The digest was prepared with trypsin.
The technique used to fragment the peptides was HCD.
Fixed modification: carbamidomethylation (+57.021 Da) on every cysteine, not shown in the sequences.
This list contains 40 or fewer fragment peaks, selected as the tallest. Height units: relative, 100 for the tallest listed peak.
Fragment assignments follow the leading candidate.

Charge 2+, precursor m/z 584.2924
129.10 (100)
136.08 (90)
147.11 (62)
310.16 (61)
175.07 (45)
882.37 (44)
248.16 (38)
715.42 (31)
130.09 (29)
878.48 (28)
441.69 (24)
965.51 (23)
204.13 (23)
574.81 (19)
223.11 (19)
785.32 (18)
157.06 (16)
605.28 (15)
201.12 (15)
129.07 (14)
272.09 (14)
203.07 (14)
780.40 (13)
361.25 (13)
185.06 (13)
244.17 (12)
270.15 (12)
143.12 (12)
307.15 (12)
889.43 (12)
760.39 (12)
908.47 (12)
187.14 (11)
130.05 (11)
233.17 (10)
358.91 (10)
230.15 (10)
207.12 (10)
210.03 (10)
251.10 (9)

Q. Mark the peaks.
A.
147.11	y1 +K
248.16	y2 +T
361.25	y3 +I
715.42	y4 +K[Biotin]
878.48	y5 +Y
965.51	y6 +S
203.07	b2 +DS
129.10	y1-H2O
130.09	y1-NH3
230.15	y2-H2O
185.06	b2-H2O
272.09	b3-H2O
175.07	a2
223.11	internal SY-CO
251.10	internal SY
605.28	internal SYK[Biotin]
136.08	Imm-Y

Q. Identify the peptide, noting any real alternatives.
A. DSSYK[Biotin]ITK - fairly high, 90%